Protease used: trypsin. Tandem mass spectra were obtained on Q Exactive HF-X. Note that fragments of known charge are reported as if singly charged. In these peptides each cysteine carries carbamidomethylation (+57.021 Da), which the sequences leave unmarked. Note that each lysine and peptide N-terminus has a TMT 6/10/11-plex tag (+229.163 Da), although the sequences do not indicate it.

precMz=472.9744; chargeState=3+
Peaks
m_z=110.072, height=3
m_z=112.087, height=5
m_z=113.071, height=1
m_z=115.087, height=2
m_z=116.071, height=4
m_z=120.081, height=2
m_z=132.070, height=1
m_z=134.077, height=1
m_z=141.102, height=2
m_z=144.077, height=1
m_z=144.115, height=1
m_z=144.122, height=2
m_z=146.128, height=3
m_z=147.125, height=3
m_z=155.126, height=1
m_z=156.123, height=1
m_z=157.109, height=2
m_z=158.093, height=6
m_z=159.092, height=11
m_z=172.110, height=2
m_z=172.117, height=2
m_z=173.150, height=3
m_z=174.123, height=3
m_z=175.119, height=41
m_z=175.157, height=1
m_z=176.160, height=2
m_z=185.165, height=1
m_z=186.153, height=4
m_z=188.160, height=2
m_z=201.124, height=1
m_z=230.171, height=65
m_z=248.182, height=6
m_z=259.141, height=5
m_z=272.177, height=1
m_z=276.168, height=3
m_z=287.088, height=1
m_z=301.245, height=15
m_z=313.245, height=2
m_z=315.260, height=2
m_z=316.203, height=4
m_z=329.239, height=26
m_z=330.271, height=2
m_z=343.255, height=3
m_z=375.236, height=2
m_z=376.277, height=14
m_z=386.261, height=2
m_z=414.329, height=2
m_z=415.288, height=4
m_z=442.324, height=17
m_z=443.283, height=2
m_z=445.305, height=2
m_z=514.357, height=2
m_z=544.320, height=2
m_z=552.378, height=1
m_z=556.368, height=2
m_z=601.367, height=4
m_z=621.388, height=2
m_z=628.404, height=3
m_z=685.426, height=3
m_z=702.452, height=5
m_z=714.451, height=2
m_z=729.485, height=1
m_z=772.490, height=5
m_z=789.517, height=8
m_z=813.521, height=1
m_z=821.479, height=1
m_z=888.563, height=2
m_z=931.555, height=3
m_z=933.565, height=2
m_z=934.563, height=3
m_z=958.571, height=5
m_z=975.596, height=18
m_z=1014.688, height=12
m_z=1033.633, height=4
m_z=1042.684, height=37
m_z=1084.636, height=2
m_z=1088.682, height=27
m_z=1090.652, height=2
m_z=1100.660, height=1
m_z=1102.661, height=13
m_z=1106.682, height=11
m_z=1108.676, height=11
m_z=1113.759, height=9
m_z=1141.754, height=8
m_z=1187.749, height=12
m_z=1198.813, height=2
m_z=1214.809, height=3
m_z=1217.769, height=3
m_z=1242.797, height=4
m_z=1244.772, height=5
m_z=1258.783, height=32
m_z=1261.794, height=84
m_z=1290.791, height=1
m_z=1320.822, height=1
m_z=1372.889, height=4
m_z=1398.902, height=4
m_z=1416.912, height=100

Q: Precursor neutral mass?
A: With 1.00728 as the proton mass, (m/z − 1.00728) × 3 = 1415.901 Da.

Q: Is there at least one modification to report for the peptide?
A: None to report.

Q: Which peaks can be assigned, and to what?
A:
mz,ion
175.119,y(1)
276.168,y(2)
375.236,y(3)
789.517,y(5)
975.596,y(6)
1088.682,y(7)
329.239,b(1)
442.324,b(2)
628.404,b(3)
685.426,b(4)
1042.684,b(5)
1141.754,b(6)
1242.797,b(7)
157.109,y(1)-H2O
158.093,y(1)-NH3
259.141,y(2)-NH3
772.490,y(5)-NH3
386.261,y(5)-H2O^2
958.571,y(6)-NH3
301.245,a(1)
414.329,a(2)
1014.688,a(5)
1113.759,a(6)
1214.809,a(7)
1416.912,p
514.357,GKV internal
601.367,WGK internal
714.451,IWGK internal
112.087,immonium R-NH3
159.092,immonium W
230.171,tag ion

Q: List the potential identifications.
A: VIWGKVTR (prob. 99%)

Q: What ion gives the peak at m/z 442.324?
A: The signal at m/z 442.324 is annotated b(2): the first 2 residues (VI), charge 1+.